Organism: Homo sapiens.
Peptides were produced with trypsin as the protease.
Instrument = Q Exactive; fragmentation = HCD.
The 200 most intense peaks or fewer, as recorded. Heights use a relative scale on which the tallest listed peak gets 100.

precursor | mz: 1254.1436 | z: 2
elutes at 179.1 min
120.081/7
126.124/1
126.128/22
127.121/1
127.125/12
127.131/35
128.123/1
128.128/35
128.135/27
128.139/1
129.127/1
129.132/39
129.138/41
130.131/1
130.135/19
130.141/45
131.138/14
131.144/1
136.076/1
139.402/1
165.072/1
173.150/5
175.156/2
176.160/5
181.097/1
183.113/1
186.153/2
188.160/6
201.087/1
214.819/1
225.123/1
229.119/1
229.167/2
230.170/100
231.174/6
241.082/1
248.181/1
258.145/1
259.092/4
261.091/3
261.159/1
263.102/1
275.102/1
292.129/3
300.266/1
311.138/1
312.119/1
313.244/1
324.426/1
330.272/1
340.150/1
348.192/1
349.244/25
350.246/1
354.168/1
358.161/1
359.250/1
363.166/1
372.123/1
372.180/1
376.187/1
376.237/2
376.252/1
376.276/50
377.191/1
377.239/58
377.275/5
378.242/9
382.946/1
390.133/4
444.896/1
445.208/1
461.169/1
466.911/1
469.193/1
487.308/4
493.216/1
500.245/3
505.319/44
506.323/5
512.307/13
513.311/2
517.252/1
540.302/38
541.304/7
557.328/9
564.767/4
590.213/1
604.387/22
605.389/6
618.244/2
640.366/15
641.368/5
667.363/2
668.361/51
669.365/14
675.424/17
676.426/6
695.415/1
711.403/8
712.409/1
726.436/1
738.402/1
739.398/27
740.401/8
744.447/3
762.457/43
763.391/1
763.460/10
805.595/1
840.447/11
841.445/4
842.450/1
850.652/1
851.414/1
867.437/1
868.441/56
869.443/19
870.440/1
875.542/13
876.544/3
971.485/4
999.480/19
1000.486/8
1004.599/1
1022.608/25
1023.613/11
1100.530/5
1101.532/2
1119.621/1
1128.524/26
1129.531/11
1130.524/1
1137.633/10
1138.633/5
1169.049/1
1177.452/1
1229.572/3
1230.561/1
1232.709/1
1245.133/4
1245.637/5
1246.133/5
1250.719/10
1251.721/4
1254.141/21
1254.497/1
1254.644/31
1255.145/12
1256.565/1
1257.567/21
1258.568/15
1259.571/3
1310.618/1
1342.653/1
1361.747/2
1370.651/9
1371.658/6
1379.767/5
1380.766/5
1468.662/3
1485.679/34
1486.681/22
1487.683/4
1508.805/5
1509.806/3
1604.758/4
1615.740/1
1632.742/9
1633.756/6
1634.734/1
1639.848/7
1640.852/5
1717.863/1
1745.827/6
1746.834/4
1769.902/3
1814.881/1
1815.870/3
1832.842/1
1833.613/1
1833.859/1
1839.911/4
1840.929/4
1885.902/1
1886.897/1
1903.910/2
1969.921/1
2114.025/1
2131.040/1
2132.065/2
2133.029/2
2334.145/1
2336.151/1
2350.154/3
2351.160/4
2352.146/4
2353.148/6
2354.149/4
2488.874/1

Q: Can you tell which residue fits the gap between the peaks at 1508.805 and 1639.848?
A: The gap equals 131.043 and corresponds to methionine (M), which has a residue mass of 131.040.

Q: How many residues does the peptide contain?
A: Residues: 17.

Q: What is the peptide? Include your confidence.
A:
1. (tmt)-FYQAEMEELDFISAVEK(tmt), confident, 99%

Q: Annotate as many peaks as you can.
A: 230.170 (tag ion), 377.239 (b1), 868.441 (b5), 668.361 (b3), 376.276 (y1), 130.141 (reporter ion), 505.319 (y2), 762.457 (y5), 129.138 (reporter ion), 129.132 (reporter ion), 540.302 (b2), 128.128 (reporter ion), 127.131 (reporter ion), 1485.679 (b10), 1254.644 (p^2 M+1), 739.398 (b4), 128.135 (reporter ion), 1128.524 (b7), 349.244 (a1), 1022.608 (y7), 126.128 (reporter ion), 604.387 (y3), 1486.681 (b10 M+1), 1254.141 (p^2), 1257.567 (b8), 999.480 (b6), 869.443 (b5 M+1), 130.135 (reporter ion), 675.424 (y4), 640.366 (a3), 1258.568 (b8 M+1), 131.138 (reporter ion), 669.365 (b3 M+1), 512.307 (a2), 875.542 (y6), 1255.145 (p^2 M+2), 127.125 (reporter ion), 840.447 (a5), 1129.531 (b7 M+1), 1023.613 (y7 M+1), 1250.719 (y9), 1137.633 (y8), 763.460 (y5 M+1), 378.242 (b1 M+1), 1632.742 (b11), 1370.651 (b9), 711.403 (a4), 1000.486 (b6 M+1), 740.401 (b4 M+1), 541.304 (b2 M+1), 1639.848 (y12), 120.081 (Imm-F), 1745.827 (b12), 1633.756 (b11 M+1), 1371.658 (b9 M+1), 605.389 (y3 M+1), 231.174 (tag ion M+1), 676.426 (y4 M+1), 1138.633 (y8 M+1), 1245.637 (p-H2O^2 M+1), 1379.767 (y10), 506.323 (y2 M+1), 1640.852 (y12 M+1), 1380.766 (y10 M+1), 1100.530 (a7), 641.368 (a3 M+1), 1246.133 (p-H2O^2 M+2), 1508.805 (y11), 1840.929 (y14 M+1), 259.092 (int(EE)), 1245.133 (p-H2O^2), 390.133 (int(EME)), 1839.911 (y14), 1487.683 (b10 M+2), 1746.834 (b12 M+1), 487.308 (y2-H2O), 971.485 (a6), 1251.721 (y9 M+1), 841.445 (a5 M+1), 1604.758 (a11), 876.544 (y6 M+1), 1229.572 (a8), 1468.662 (b10-NH3), 1509.806 (y11 M+1), 292.129 (int(YQ)), 1259.571 (b8 M+2), 744.447 (y5-H2O), 261.091 (int(EM)), 1361.747 (y10-H2O), 513.311 (a2 M+1), 1101.532 (a7 M+1), 1903.910 (b14), 363.166 (int(YQA)), 870.440 (b5 M+2), 1886.897 (b14-H2O M+1), 136.076 (Imm-Y), 1885.902 (b14-H2O), 2131.040 (y16), 350.246 (a1 M+1), 1342.653 (a9), 851.414 (b5-NH3), 354.168 (int(EEL-H2O)), 1232.709 (y9-H2O), 358.161 (int(ELD)), 372.123 (int(EME-H2O)), 712.409 (a4 M+1), 372.180 (int(EEL)), 241.082 (int(EE-H2O)), 131.144 (reporter ion), 1004.599 (y7-H2O), 340.150 (int(ELD-H2O)), 130.131 (reporter ion), 348.192 (int(FIS)), 258.145 (int(SAV)), 1119.621 (y8-H2O), 359.250 (y1-NH3), 842.450 (a5 M+2), 128.139 (reporter ion), 129.127 (reporter ion), 376.187 (int(LDF)), 126.124 (reporter ion), 201.087 (int(AE)), 261.159 (int(FI)), 461.169 (int(AEME)), 229.119 (int(LD)), 263.102 (int(DF)), 127.121 (reporter ion), 128.123 (reporter ion)

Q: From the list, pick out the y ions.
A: y1, y2, y3, y4, y5, y6, y7, y8, y9, y10, y11, y12, y14 and y16.

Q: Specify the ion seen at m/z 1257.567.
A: m/z 1257.567 is due to b8, that is, the first 8 residues (FYQAEMEE), charge 1+.